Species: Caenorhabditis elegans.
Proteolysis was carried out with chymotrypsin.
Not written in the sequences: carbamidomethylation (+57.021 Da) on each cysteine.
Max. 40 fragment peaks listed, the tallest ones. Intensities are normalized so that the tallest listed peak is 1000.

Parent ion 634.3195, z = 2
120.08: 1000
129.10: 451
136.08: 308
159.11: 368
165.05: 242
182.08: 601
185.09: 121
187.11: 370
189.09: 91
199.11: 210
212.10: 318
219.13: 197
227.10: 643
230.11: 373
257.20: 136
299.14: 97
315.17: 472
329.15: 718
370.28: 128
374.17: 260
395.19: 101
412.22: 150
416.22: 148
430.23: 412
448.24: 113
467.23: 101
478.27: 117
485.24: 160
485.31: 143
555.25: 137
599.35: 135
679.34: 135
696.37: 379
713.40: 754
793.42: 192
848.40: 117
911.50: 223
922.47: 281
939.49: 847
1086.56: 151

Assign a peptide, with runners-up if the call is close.
KKIDNNPEFY
How sure: confident

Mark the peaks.
y1 182.08, y2 329.15, y4 555.25, b2 257.20, b3 370.28, b4 485.31, b5 599.35, b6 713.40, b8 939.49, b9 1086.56, b6-NH3 696.37, b7-NH3 793.42, b8-NH3 922.47, a8 911.50, int PE-CO 199.11, int NP 212.10, int PE 227.10, int PEF 374.17, imm. F 120.08, imm. Y 136.08

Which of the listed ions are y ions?
y1, y2 and y4.